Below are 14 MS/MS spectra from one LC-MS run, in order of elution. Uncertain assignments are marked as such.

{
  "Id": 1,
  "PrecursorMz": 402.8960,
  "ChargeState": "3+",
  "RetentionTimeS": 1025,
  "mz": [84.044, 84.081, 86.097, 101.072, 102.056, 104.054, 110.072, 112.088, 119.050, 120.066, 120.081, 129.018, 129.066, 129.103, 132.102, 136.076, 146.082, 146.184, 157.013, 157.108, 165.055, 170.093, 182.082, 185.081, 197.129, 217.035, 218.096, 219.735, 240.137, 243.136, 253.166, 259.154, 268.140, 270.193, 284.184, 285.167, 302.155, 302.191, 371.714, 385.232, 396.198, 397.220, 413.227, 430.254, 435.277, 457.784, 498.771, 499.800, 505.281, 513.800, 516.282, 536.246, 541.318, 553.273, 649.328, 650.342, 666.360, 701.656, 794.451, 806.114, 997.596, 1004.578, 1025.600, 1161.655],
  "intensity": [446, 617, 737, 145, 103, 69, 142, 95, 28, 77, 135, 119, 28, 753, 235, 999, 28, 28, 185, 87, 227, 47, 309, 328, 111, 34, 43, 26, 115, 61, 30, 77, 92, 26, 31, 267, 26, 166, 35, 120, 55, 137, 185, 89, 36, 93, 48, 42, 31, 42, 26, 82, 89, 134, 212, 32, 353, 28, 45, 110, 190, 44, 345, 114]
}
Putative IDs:
1. RQQKLRSQY (secure)
Calculated mass: 1205.6629 Da
Backbone bonds with an ion: 5 of 8
Annotated peaks: 84.044: imm(Q-NH3), 84.081: imm(K-NH3), 86.097: imm(L/I), 101.072: imm(Q), 112.088: imm(R-NH3), 136.076: imm(Y), 182.082: y1, 268.140: b2-NH3, 270.193: internal LR, 285.167: b2, 385.232: a3, 396.198: b3-NH3, 397.220: parent-NH3^3+, 413.227: b3, 536.246: y4-NH3, 541.318: b4, 553.273: y4, 649.328: y5-NH3, 666.360: y5, 794.451: y6, 997.596: a8, 1025.600: b8

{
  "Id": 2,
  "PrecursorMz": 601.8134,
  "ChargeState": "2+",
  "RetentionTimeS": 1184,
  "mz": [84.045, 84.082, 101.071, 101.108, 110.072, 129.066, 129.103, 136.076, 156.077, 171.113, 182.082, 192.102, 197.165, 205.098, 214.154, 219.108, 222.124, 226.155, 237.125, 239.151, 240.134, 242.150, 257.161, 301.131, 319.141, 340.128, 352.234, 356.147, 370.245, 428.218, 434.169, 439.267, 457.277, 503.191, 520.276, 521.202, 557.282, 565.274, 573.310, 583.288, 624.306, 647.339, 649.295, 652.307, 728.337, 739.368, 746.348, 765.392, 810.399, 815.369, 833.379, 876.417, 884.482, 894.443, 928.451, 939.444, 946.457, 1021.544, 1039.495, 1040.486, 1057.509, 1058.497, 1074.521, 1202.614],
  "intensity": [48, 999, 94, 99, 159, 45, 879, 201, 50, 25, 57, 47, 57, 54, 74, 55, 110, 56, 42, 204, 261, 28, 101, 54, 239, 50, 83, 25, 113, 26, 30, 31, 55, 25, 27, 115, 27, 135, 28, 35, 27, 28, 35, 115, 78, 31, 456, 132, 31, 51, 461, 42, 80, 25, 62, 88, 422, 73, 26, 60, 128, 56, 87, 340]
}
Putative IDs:
1. KQISPKSDHY (secure)
Calculated mass: 1201.6091 Da
Backbone bonds with an ion: 9 of 9
Annotated peaks: 84.045: imm(Q-NH3), 84.082: imm(K-NH3), 101.071: imm(Q), 101.108: a1, 110.072: imm(H), 136.076: imm(Y), 182.082: y1, 214.154: internal QI-CO, 226.155: internal PK, 239.151: b2-H2O, 240.134: b2-NH3, 242.150: internal QI, 257.161: b2, 301.131: y2-H2O, 319.141: y2, 340.128: internal SDH, 352.234: b3-H2O, 370.245: b3, 434.169: y3, 439.267: b4-H2O, 457.277: b4, 503.191: y4-H2O, 521.202: y4, 565.274: internal PKSDH, 649.295: y5, 728.337: y6-H2O, 746.348: y6, 815.369: y7-H2O, 833.379: y7, 884.482: b8, 928.451: y8-H2O, 946.457: y8, 1021.544: b9, 1057.509: y9-NH3, 1074.521: y9, 1202.614: parent

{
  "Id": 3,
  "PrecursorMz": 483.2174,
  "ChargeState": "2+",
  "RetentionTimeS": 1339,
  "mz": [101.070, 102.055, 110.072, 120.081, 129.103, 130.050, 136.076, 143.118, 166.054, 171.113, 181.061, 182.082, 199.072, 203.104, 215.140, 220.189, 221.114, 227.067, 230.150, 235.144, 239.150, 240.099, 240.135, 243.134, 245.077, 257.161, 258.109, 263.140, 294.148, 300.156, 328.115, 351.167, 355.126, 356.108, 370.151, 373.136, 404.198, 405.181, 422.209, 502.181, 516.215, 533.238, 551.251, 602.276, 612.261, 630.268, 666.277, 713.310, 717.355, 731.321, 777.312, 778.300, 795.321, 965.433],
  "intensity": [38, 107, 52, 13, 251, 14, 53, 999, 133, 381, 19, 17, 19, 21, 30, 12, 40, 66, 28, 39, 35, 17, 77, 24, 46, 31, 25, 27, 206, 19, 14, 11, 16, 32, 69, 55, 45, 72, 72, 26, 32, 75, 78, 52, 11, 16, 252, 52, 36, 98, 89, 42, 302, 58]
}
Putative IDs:
1. GLEDEQKM[+15.9949] (secure)
Calculated mass: 964.4172 Da
Backbone bonds with an ion: 6 of 7
Annotated peaks: 101.070: imm(Q), 102.055: imm(E), 143.118: a2, 166.054: y1, 171.113: b2, 215.140: internal LE-CO, 227.067: internal ED-H2O, 230.150: y2-CH4SO, 240.099: internal EQ-H2O, 243.134: internal LE, 245.077: internal ED, 257.161: internal QK, 258.109: internal EQ, 294.148: y2, 300.156: b3, 355.126: internal DEQ-H2O, 373.136: internal DEQ, 404.198: y3-H2O, 405.181: y3-NH3, 422.209: y3, 502.181: internal EDEQ, 533.238: y4-H2O, 551.251: y4, 602.276: y5-CH4SO, 666.277: y5, 731.321: y6-CH4SO, 777.312: y6-H2O, 778.300: y6-NH3, 795.321: y6, 965.433: parent

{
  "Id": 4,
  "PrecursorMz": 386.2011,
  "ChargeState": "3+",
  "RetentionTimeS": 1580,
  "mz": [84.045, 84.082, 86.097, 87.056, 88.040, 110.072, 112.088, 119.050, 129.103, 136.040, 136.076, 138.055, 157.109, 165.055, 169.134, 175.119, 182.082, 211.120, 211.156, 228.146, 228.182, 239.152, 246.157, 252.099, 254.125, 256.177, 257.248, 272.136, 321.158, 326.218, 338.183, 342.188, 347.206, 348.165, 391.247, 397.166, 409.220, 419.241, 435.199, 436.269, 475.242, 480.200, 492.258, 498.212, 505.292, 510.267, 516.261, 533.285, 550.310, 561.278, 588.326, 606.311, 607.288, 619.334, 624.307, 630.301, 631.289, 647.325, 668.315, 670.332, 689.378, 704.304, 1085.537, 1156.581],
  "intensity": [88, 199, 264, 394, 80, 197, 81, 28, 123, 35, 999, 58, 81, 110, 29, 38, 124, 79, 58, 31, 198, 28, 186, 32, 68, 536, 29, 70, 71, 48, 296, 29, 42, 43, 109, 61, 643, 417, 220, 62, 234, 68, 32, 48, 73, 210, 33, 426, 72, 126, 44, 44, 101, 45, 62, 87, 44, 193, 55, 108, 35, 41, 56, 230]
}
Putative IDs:
1. RVYNNTARY (secure)
Calculated mass: 1155.5785 Da
Backbone bonds with an ion: 7 of 8
Annotated peaks: 87.056: imm(N), 112.088: imm(R-NH3), 136.076: imm(Y), 182.082: y1, 228.146: internal AR, 228.182: a2, 239.152: b2-NH3, 256.177: b2, 321.158: y2-NH3, 338.183: y2, 391.247: a3, 409.220: y3, 419.241: b3, 492.258: y4-H2O, 505.292: a4, 510.267: y4, 516.261: b4-NH3, 533.285: b4, 607.288: y5-NH3, 619.334: a5, 624.307: y5, 630.301: b5-NH3, 647.325: b5, 1156.581: parent

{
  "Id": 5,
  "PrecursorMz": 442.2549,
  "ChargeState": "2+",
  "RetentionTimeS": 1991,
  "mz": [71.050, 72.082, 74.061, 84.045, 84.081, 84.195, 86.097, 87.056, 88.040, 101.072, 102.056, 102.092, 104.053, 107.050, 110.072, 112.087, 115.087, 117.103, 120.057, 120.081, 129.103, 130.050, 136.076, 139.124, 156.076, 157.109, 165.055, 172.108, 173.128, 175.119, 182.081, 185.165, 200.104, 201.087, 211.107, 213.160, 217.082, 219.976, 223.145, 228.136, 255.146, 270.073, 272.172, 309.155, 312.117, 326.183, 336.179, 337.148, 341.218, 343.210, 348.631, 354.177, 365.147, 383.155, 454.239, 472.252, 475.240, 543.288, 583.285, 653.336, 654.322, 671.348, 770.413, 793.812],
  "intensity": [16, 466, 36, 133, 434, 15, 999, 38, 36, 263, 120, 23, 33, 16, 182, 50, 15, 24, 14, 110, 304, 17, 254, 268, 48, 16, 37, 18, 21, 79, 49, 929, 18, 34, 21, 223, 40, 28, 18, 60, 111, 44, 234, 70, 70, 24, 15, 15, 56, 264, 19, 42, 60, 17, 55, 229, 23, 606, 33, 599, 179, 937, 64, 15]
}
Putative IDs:
1. LVQAEAPR (secure)
Calculated mass: 882.4923 Da
Backbone bonds with an ion: 7 of 7
Annotated peaks: 72.082: imm(V), 84.045: imm(E-H2O), 86.097: imm(L/I), 101.072: imm(Q), 102.056: imm(E), 112.087: imm(R-NH3), 157.109: y1-H2O, 172.108: internal QA-CO, 175.119: y1, 185.165: a2, 200.104: internal QA, 201.087: internal AE, 213.160: b2, 228.136: internal VQ, 255.146: y2-NH3, 272.172: y2, 326.183: y3-NH3, 336.179: y6^2+, 341.218: b3, 343.210: y3, 454.239: y4-H2O, 472.252: y4, 543.288: y5, 653.336: y6-H2O, 654.322: y6-NH3, 671.348: y6, 770.413: y7

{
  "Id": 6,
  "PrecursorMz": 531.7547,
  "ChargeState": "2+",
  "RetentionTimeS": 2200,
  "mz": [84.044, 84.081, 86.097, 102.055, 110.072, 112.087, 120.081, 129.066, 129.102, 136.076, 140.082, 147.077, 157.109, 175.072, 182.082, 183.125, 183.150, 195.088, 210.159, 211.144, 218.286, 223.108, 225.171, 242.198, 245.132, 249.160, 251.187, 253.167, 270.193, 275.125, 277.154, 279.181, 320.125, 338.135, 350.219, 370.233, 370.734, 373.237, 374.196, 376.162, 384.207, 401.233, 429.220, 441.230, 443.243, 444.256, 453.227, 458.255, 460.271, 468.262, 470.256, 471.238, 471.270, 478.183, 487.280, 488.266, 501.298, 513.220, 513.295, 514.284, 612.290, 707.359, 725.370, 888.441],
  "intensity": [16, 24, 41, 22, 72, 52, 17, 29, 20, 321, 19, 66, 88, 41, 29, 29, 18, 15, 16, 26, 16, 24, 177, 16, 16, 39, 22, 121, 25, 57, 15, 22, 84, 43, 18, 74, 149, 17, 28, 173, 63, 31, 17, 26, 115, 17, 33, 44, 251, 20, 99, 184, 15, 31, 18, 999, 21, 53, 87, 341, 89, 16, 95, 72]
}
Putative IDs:
1. SSYLVHHGY (secure)
Calculated mass: 1061.4930 Da
Backbone bonds with an ion: 6 of 8
Annotated peaks: 86.097: imm(L/I), 110.072: imm(H), 136.076: imm(Y), 147.077: a2, 175.072: b2, 182.082: y1, 320.125: b3-H2O, 338.135: b3, 350.219: internal LVH, 374.196: internal VHH, 376.162: y3, 487.280: internal LVHH, 513.220: y4, 612.290: y5, 725.370: y6, 888.441: y7

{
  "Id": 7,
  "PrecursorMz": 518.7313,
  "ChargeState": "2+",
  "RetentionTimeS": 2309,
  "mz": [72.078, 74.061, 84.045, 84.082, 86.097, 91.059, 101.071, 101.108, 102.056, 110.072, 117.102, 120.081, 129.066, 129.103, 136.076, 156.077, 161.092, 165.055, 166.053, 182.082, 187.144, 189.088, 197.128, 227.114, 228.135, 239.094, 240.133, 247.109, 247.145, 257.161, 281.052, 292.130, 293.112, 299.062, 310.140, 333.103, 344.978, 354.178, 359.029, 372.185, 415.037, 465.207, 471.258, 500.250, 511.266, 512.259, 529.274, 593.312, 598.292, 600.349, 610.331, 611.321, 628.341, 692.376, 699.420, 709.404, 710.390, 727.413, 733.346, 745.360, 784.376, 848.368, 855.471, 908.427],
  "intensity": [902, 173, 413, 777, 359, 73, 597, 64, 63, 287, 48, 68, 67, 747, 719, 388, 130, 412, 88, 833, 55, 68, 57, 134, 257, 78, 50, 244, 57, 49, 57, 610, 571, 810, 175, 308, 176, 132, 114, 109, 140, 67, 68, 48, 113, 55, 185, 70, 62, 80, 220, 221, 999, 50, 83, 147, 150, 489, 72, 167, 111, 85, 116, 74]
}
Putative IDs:
1. TSDGRPAWM[+15.9949] (uncertain)
Annotated peaks: 74.061: a1, 102.056: y1-CH4SO, 161.092: a2, 166.053: y1, 189.088: b2, 733.346: y6, 784.376: y7-CH4SO, 848.368: y7

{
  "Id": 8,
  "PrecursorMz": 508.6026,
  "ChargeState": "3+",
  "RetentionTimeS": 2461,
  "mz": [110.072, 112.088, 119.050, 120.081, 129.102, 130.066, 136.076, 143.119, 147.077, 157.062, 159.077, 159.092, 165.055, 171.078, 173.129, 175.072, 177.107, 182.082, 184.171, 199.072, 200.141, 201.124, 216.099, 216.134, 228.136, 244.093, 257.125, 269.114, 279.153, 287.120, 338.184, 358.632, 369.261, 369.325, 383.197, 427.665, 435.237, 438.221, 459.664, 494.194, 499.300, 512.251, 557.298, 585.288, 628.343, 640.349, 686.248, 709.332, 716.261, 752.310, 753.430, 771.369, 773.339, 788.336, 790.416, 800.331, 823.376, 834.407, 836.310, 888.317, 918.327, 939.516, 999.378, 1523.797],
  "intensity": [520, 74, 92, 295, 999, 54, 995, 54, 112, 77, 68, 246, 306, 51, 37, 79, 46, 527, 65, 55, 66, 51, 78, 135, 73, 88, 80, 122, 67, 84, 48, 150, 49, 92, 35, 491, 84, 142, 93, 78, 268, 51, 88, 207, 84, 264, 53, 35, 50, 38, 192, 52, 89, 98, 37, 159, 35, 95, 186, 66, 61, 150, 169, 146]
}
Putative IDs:
1. RSHGFWLKRSSY (secure)
Calculated mass: 1522.7793 Da
Backbone bonds with an ion: 7 of 11
Annotated peaks: 110.072: imm(H), 112.088: imm(R-NH3), 120.081: imm(F), 136.076: imm(Y), 147.077: internal SS-CO, 157.062: internal SS-H2O, 159.092: imm(W), 175.072: internal SS, 182.082: y1, 269.114: y2, 438.221: b4, 512.251: y4, 557.298: a5, 585.288: b5, 628.343: b10^2+, 640.349: y5, 753.430: y6, 771.369: b6, 939.516: y7, 1523.797: parent

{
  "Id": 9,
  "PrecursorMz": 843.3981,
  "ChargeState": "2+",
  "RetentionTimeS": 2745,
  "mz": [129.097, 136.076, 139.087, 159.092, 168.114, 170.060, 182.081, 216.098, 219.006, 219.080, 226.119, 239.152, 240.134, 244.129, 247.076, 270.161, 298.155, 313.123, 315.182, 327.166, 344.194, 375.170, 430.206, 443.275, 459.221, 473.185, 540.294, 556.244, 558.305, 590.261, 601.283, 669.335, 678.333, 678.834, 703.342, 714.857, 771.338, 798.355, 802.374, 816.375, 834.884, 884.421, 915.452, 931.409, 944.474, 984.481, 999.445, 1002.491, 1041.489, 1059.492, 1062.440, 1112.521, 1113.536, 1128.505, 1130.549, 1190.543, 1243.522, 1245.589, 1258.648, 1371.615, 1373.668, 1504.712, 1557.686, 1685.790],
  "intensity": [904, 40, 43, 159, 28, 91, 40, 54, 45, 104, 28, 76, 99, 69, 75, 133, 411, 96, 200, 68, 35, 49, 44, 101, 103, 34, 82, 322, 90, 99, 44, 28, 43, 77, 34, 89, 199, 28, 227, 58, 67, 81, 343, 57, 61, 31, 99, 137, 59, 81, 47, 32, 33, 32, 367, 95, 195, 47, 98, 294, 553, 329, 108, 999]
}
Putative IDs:
1. KWKDEDISQKDMY (secure)
Calculated mass: 1684.7767 Da
Backbone bonds with an ion: 12 of 12
Annotated peaks: 136.076: imm(Y), 159.092: imm(W), 182.081: y1, 216.098: internal SQ, 219.080: internal DM-CO, 244.129: internal KD, 247.076: internal DM, 298.155: b2-NH3, 313.123: y2, 315.182: b2, 344.194: internal SQK, 375.170: internal KDM, 430.206: internal WKD, 443.275: b3, 459.221: internal SQKD, 473.185: internal DEDI, 540.294: b4-H2O, 556.244: y4, 558.305: b4, 669.335: b5-H2O, 678.333: b11-H2O^2+, 678.834: b11-NH3^2+, 771.338: y6, 802.374: b6, 834.884: parent-NH3^2+, 884.421: y7, 915.452: b7, 984.481: b8-H2O, 999.445: y8, 1002.491: b8, 1113.536: b9-NH3, 1130.549: b9, 1243.522: y10, 1258.648: b10, 1371.615: y11, 1373.668: b11, 1504.712: b12, 1557.686: y12, 1685.790: parent

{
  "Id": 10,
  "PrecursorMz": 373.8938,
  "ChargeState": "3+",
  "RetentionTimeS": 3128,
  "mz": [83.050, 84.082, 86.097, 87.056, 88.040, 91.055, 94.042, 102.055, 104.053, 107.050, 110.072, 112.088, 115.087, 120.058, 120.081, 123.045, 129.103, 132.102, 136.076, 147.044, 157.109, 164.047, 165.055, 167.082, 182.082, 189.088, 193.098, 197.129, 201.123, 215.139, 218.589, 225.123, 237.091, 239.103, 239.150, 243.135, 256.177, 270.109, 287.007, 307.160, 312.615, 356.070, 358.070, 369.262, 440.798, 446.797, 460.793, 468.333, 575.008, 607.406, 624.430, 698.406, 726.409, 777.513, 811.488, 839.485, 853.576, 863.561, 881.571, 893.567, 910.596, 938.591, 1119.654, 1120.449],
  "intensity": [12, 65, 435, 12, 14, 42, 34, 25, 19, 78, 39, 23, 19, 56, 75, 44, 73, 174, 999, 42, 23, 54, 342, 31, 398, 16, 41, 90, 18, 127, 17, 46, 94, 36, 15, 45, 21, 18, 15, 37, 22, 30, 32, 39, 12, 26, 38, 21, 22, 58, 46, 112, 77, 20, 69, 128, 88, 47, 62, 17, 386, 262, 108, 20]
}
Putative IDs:
1. RVIVRIGSGY (secure)
Calculated mass: 1118.6560 Da
Backbone bonds with an ion: 6 of 9
Annotated peaks: 86.097: imm(L/I), 112.088: imm(R-NH3), 136.076: imm(Y), 182.082: y1, 239.103: y2, 239.150: b2-NH3, 256.177: b2, 369.262: b3, 460.793: b9-H2O^2+, 468.333: b4, 607.406: b5-NH3, 624.430: b5, 777.513: b7-NH3, 853.576: a8, 863.561: b8-H2O, 881.571: b8, 910.596: a9, 938.591: b9

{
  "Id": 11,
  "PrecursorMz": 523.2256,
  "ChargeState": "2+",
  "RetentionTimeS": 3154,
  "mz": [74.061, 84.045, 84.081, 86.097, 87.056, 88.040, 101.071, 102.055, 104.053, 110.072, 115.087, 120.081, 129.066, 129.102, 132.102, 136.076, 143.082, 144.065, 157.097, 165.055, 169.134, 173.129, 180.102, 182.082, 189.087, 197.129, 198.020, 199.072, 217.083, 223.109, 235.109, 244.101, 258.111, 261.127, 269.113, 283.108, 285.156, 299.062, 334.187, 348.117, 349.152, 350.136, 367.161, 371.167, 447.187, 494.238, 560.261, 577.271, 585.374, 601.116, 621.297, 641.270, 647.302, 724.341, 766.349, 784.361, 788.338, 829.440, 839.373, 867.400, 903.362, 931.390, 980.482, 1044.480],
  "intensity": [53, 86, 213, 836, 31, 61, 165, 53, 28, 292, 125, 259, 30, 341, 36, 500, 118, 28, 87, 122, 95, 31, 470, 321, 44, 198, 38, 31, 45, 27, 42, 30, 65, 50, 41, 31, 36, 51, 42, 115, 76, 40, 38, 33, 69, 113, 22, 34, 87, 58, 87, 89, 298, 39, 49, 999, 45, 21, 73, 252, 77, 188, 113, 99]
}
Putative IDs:
1. AADFM[+15.9949]GRDF (probable)
Calculated mass: 1044.4335 Da
Backbone bonds with an ion: 4 of 8
Annotated peaks: 88.040: imm(D), 104.053: imm(M), 115.087: a2, 120.081: imm(F), 143.082: b2, 258.111: b3, 494.238: y4, 577.271: y5-CH4SO, 641.270: y5, 724.341: y6-CH4SO, 788.338: y6, 839.373: y7-CH4SO, 903.362: y7

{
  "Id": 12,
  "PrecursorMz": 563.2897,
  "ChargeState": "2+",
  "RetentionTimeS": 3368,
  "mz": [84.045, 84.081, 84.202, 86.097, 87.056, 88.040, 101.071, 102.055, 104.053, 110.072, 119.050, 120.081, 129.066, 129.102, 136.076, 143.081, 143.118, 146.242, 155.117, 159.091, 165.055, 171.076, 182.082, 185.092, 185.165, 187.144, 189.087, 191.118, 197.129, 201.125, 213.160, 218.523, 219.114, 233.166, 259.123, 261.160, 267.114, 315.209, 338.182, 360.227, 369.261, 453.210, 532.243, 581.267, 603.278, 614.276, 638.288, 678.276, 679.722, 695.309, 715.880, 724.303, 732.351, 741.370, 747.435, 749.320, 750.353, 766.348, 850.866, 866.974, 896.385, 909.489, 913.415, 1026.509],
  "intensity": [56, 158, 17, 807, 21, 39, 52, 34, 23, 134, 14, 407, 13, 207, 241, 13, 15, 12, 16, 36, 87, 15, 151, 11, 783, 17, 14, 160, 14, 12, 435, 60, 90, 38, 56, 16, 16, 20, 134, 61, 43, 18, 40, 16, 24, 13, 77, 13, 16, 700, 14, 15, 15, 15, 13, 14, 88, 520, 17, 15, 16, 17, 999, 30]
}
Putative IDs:
1. VIFAGGQDRY (secure)
Calculated mass: 1124.5615 Da
Backbone bonds with an ion: 9 of 9
Annotated peaks: 84.045: imm(Q-NH3), 86.097: imm(L/I), 88.040: imm(D), 101.071: imm(Q), 120.081: imm(F), 129.066: internal AG, 136.076: imm(Y), 182.082: y1, 185.165: a2, 191.118: internal FA-CO, 213.160: b2, 219.114: internal FA, 233.166: internal IF-CO, 261.160: internal IF, 338.182: y2, 360.227: b3, 453.210: y3, 581.267: y4, 638.288: y5, 678.276: y6-NH3, 695.309: y6, 749.320: y7-NH3, 766.348: y7, 896.385: y8-NH3, 913.415: y8, 1026.509: y9

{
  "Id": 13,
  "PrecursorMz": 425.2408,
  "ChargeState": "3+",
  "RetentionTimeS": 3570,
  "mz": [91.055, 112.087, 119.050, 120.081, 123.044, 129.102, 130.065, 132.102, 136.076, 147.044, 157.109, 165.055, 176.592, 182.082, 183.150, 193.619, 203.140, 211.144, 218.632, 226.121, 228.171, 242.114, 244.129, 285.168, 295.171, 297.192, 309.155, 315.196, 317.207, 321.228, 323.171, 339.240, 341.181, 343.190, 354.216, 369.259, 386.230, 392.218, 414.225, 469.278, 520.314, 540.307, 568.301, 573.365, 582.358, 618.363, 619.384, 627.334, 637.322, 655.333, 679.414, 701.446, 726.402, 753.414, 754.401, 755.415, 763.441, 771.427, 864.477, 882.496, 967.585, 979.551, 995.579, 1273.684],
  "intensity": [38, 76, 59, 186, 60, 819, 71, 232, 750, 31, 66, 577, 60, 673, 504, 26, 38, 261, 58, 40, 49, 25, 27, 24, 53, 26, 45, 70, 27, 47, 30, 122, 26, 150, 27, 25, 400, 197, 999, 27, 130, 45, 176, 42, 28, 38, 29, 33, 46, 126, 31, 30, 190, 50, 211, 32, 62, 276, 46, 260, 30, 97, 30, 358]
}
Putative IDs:
1. RWAPGSVKPIY (secure)
Calculated mass: 1272.6979 Da
Backbone bonds with an ion: 9 of 10
Annotated peaks: 112.087: imm(R-NH3), 136.076: imm(Y), 182.082: y1, 183.150: internal PI-CO, 211.144: internal PI, 226.121: internal APG, 228.171: internal VK, 242.114: internal PGS, 244.129: internal GSV, 315.196: a2, 339.240: internal KPI, 341.181: internal PGSV, 343.190: b2, 386.230: a3, 392.218: y3, 414.225: b3, 469.278: internal PGSVK, 520.314: y4, 540.307: a5, 568.301: b5, 619.384: y5, 627.334: a6, 637.322: b6-H2O, 655.333: b6, 726.402: a7, 754.401: b7, 763.441: y7, 864.477: b8-H2O, 882.496: b8, 979.551: b9

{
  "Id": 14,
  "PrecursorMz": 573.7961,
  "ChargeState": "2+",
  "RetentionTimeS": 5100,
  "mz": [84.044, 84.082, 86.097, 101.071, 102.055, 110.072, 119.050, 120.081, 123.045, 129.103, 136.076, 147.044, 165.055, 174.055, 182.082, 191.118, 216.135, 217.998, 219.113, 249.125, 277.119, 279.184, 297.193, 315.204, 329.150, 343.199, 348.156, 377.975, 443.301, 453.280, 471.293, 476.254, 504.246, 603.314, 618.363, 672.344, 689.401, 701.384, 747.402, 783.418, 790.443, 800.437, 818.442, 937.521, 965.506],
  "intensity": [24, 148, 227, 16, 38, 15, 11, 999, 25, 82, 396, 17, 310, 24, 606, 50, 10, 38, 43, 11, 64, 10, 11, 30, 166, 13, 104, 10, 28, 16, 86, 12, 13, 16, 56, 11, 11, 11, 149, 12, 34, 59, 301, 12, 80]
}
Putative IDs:
1. KSVGVFEAFY (secure)
Calculated mass: 1145.5757 Da
Backbone bonds with an ion: 7 of 9
Annotated peaks: 84.044: imm(E-H2O), 84.082: imm(K-NH3), 102.055: imm(E), 120.081: imm(F), 136.076: imm(Y), 182.082: y1, 191.118: internal AF-CO, 216.135: b2, 219.113: internal AF, 249.125: internal FE-CO, 277.119: internal FE, 297.193: b3-H2O, 315.204: b3, 329.150: y2, 343.199: internal SVGV, 348.156: internal FEA, 443.301: a5, 453.280: b5-H2O, 471.293: b5, 618.363: b6, 747.402: b7, 790.443: a8, 800.437: b8-H2O, 818.442: b8, 937.521: a9, 965.506: b9

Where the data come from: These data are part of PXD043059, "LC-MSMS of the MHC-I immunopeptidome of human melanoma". Sampled organism(s): Homo sapiens. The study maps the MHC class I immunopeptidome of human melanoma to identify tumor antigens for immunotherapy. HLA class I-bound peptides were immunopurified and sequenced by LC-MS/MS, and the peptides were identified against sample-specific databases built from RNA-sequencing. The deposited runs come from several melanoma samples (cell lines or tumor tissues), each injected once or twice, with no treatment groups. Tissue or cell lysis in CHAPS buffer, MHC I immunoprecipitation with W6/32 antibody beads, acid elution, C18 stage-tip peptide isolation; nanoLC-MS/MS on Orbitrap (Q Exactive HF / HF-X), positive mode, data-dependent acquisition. Sample conditions: extract: MHC class I immunoprecipitated peptides. Prep note: protease digestion skipped.